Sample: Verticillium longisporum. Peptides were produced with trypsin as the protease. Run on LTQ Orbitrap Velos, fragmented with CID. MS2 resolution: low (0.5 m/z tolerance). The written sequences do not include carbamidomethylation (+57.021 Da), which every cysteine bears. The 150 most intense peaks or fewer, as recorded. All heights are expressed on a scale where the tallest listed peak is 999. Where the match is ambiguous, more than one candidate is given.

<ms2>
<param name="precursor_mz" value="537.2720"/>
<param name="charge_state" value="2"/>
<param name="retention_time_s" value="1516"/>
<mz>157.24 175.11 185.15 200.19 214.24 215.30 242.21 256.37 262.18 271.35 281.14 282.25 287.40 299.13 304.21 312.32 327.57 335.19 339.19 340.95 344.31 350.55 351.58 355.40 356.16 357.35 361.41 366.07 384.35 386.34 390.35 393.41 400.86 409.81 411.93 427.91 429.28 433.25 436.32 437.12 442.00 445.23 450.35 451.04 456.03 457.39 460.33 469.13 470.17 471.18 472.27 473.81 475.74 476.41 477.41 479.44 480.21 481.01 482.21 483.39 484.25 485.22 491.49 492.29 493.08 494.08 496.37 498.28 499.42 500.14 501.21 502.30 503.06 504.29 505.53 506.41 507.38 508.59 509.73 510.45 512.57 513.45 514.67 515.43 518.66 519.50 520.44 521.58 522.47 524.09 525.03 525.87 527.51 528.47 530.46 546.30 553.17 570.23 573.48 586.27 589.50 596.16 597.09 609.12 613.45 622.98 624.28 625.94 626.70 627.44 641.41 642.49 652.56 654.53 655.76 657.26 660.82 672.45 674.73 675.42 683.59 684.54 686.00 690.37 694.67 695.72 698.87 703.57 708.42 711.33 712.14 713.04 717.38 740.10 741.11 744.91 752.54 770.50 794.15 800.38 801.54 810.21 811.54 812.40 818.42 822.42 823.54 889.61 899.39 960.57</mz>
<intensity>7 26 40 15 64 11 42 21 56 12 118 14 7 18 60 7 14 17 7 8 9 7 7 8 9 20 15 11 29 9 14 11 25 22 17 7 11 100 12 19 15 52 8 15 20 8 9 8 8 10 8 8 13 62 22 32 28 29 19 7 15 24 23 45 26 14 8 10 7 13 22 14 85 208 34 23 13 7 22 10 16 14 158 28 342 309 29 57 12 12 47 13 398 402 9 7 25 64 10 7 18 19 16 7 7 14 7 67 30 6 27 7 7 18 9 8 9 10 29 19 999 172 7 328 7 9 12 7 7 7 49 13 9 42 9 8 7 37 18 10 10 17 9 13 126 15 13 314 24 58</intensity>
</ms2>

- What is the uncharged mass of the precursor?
  1072.529 Da, calculated as (m/z − 1.00728) × 2.

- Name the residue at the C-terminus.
  It is arginine (R).

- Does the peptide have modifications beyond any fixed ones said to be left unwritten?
  No, none to report.

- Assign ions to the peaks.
  - 175.11: y1
- 304.21: y2
- 433.25: y3
- 504.29: y4
- 690.37: y5
- 818.42: y6
- 409.81: y6++
- 889.61: y7
- 445.23: y7++
- 960.57: y8
- 185.15: b2
- 384.35: b4
- 641.41: b6
- 770.50: b7
- 899.39: b8
- 528.47: parent-H2O++
- 642.49: b6 iso1

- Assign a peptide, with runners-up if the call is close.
  IAAQWAEER (confidence 0.99)